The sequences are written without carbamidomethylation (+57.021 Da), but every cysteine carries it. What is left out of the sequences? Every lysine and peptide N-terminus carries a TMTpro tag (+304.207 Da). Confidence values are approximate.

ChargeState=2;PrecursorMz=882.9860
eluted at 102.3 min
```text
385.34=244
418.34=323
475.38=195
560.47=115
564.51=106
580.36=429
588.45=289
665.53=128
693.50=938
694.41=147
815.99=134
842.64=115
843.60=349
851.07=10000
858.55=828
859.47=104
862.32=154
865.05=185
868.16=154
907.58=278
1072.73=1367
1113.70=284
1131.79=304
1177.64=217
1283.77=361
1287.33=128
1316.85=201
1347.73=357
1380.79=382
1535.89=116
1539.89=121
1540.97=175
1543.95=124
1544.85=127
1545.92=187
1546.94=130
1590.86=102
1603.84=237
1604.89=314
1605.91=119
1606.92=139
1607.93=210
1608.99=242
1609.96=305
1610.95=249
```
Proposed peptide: LGIGM(+15.99)DTCVIPLR
ID confidence: probable, 90%
Also possible: -
Molecular formula: C70[13C]7H134N18[15N]2O22S2 | Error: -1.4 ppm | Explained intensity: 16% | Backbone bonds with an ion: 6 of 12 | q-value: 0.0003 | Measured neutral mass: 1763.957 Da | Order not shown by the fragments: G4-D6, T7-I10, P11-L12
Assignments: 385.34: y3, 418.34: b1, 475.38: b2, 560.47: a3, 588.45: b3, 858.55: y7, 859.47: y7 iso1, 907.58: b6, 1177.64: y10, 1347.73: y12, 1380.79: b10, 1590.86: b12

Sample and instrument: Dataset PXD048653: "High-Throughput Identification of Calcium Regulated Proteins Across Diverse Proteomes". The sample was sourced from Homo sapiens. Sample conditions: strain: HEK293T; material: cell lysate, soluble fraction after heating; treatment: thermal gradient 42-62 °C (PISA); fraction: 2. Proteins were proteolysed with trypsin. Instrument: Orbitrap Eclipse; fragmentation: CID. Fragments were measured at unit resolution, so match them within 0.5 m/z.